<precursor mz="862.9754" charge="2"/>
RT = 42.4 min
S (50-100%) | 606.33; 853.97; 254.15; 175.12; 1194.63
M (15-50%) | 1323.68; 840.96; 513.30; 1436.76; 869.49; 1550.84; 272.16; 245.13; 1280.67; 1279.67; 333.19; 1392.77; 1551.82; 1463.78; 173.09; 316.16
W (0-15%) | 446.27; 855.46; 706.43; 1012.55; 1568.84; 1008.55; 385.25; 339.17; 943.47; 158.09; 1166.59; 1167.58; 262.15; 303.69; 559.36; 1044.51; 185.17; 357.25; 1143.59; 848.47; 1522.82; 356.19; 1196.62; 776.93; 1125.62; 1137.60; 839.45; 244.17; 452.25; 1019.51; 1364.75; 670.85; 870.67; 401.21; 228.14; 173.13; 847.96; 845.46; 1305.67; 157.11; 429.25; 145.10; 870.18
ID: ATVIEGERYFLLASR (confidence 0.99)
Mods: none | Calculated monoisotopic mass: 1723.9257 Da | Bonds covered: 12 of 14
Ions assigned: 145.10 [a2+], 157.11 [y1-H2O+], 158.09 [y1-NH3+], 173.09 [b2+], 175.12 [y1+], 244.17 [a3+], 245.13 [y2-NH3+], 254.15 [b3-H2O+], 262.15 [y2+], 272.16 [b3+], 316.16 [y3-NH3+], 333.19 [y3+], 385.25 [b4+], 429.25 [y4-NH3+], 446.27 [y4+], 513.30 [y8++], 559.36 [y5+], 606.33 [y10++], 670.85 [y11++], 706.43 [y6+], 776.93 [y13++], 853.97 [precursor-H2O++], 869.49 [y7+], 1008.55 [y8-NH3+], 1019.51 [b9+], 1137.60 [y9-NH3+], 1166.59 [b10+], 1194.63 [y10-NH3+], 1279.67 [b11+], 1323.68 [y11-NH3+], 1364.75 [a12+], 1392.77 [b12+], 1436.76 [y12-NH3+], 1463.78 [b13+], 1550.84 [b14+]
Probable co-eluting peptide: QVQLLVTPSDEASLPK (2+, m/z 862.98): 228.14 [b2+], 356.19 [b3+], 357.25 [y3+], 943.47 [y9+], 1143.59 [y11+]

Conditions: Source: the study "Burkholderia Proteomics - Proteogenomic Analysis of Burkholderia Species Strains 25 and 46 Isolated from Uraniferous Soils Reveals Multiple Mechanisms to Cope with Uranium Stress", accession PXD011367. Organism of origin: Burkholderia sp. H5.7(2011). Proteolysis: trypsin. The instrument used was Q Exactive.